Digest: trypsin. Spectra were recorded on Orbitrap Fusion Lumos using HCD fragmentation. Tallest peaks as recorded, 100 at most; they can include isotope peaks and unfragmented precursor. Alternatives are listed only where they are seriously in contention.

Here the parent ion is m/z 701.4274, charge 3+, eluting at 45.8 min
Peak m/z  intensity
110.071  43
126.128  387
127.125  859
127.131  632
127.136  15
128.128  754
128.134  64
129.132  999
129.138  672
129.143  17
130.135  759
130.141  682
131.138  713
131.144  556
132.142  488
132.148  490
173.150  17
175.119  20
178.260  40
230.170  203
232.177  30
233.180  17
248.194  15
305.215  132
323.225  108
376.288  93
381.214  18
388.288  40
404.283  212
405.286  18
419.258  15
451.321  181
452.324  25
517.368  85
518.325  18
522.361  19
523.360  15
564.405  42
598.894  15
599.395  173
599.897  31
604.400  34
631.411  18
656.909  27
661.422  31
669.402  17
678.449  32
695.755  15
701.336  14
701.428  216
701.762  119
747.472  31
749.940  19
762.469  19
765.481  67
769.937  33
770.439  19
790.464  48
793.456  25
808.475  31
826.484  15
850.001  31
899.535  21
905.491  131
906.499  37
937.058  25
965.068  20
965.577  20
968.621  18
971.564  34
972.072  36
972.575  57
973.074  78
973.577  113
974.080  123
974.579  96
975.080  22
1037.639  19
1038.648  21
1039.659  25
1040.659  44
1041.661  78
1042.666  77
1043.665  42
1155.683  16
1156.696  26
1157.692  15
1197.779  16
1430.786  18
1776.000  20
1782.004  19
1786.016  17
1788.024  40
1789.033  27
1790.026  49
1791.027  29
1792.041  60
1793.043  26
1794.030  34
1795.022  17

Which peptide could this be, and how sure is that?
- [TMTpro]-VLSGEDK[TMTpro]SNIK[TMTpro] (0.99)

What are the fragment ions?
129.132  reporter
127.125  reporter
130.135  reporter
128.128  reporter
131.138  reporter
130.141  reporter
129.138  reporter
127.131  reporter
131.144  reporter
132.148  reporter
132.142  reporter
126.128  reporter
701.428  parent³⁺
404.283  b1
451.321  y1
599.395  y5²⁺
305.215  intact tag
905.491  b6
701.762  parent³⁺ M+1
376.288  a1
517.368  b2
765.481  y4
128.134  reporter
790.464  b5
564.405  y2
906.499  b6 M+1
604.400  b3
769.937  b9²⁺
678.449  y3
599.897  y5²⁺ M+1
850.001  y10²⁺
747.472  y4-H2O
661.422  b4
656.909  y6²⁺
452.324  y1 M+1
793.456  y9²⁺
749.940  y8²⁺
770.439  b9²⁺ M+1
762.469  a5
405.286  b1 M+1
669.402  b7²⁺
129.143  reporter
1197.779  y5
127.136  reporter
695.755  parent-NH3³⁺
826.484  b10²⁺

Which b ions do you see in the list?
b1, b2, b3, b4, b5, b6, b7, b9 and b10.